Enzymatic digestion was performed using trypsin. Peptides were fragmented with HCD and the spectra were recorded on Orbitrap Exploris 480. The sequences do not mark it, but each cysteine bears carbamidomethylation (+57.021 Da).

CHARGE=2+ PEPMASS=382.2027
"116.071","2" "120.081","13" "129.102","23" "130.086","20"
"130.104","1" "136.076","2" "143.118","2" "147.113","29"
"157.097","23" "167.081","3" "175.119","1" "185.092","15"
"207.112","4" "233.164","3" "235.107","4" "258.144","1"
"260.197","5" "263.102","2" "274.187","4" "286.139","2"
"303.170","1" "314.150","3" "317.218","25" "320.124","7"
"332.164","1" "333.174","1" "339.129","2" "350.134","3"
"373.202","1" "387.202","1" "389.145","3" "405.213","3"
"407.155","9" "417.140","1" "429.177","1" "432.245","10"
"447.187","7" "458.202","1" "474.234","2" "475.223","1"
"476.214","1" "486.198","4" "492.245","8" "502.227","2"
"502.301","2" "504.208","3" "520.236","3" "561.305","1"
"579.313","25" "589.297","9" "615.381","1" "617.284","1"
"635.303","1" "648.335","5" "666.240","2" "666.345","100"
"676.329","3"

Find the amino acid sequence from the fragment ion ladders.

The precursor ion (m/z 382.2027, charge 2+) has a neutral mass of 762.391 Da.

Beginning at water plus a proton (19.018), read the y ions from the C-terminus:
y1 147.113: +128.095 = K
y2 260.197: +113.084 = L/I
y3 317.218: +57.021 = G
y4 432.245: +115.027 = D
y5 579.313: +147.068 = F
y6 666.345: +87.032 = S
How far from the last y ion to MH+? 97.05 = P

b ladder, starting at 1.007 for a proton, read from the N-terminus:
b2 185.092: +184.085 = a gap (could be P + S, in either order)
b3 332.164: +147.072 = F
b4 447.187: +115.023 = D
b5 504.208: +57.021 = G
Whole peptide (MH+, less water) minus the last b ion: 241.18 = a gap (could be K + L/I, in either order)

The peptide that matches is PSFDGLK, with a calculated mass of 762.391 Da. The steps do not tell L from I, so the letters chosen there are not shown by the ladders.

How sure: 0.99
Peak annotations: 120.081 [imm(F)] | 129.102 [y1-H2O+] | 130.086 [y1-NH3+] | 130.104 [y1-H2O+ 13C] | 147.113 [y1+] | 157.097 [a2+] | 167.081 [b2-H2O+] | 185.092 [b2+] | 207.112 [int(SF-CO)] | 235.107 [int(SF)] | 260.197 [y2+] | 263.102 [int(FD)] | 286.139 [int(DGL)] | 314.150 [b3-H2O+] | 317.218 [y3+] | 320.124 [int(FDG)] | 332.164 [b3+] | 350.134 [int(SFD)] | 407.155 [int(SFDG)] | 429.177 [b4-H2O+] | 432.245 [y4+] | 447.187 [b4+] | 476.214 [a5+] | 486.198 [b5-H2O+] | 504.208 [b5+] | 561.305 [y5-H2O+] | 579.313 [y5+] | 648.335 [y6-H2O+] | 666.345 [y6+]